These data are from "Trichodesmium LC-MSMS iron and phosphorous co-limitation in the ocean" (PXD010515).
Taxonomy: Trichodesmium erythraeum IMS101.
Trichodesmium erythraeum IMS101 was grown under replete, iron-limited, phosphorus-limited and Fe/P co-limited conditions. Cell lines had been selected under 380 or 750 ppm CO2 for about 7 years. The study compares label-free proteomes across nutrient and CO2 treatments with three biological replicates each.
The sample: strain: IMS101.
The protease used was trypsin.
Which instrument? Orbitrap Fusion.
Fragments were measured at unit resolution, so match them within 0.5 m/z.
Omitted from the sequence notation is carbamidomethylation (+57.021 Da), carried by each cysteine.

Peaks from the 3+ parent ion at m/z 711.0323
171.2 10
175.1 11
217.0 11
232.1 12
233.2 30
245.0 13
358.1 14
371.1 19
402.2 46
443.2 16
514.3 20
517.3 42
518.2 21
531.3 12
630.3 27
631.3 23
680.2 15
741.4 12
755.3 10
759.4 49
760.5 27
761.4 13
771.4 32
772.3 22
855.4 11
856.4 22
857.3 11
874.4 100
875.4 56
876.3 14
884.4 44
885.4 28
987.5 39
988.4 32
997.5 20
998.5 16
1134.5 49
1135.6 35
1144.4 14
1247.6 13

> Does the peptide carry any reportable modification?
No modifications to list.

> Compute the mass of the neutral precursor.
Evaluating 3 × (m/z − 1.00728) gives 2130.075 Da.

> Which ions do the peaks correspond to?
{"175.1": "y1", "232.1": "y2", "402.2": "y4", "443.2": "b4", "514.3": "b5", "517.3": "y5", "630.3": "y6", "741.4": "y7-H2O", "759.4": "y7", "760.5": "y7 isotope", "771.4": "b7", "874.4": "y8", "875.4": "y8 isotope", "884.4": "b8", "885.4": "b8 isotope", "987.5": "y9", "997.5": "b9", "998.5": "b9 isotope", "1134.5": "y10", "1135.6": "y10 isotope", "1144.4": "b10", "1247.6": "y11"}

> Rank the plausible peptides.
#1 AKENAPCIIFIDEIDAVGR 0.99

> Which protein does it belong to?
ATP-dependent zinc metalloprotease FtsH (ftsH, Q10ZF7), residues 291 to 309.

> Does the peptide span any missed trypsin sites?
1 missed: after K2.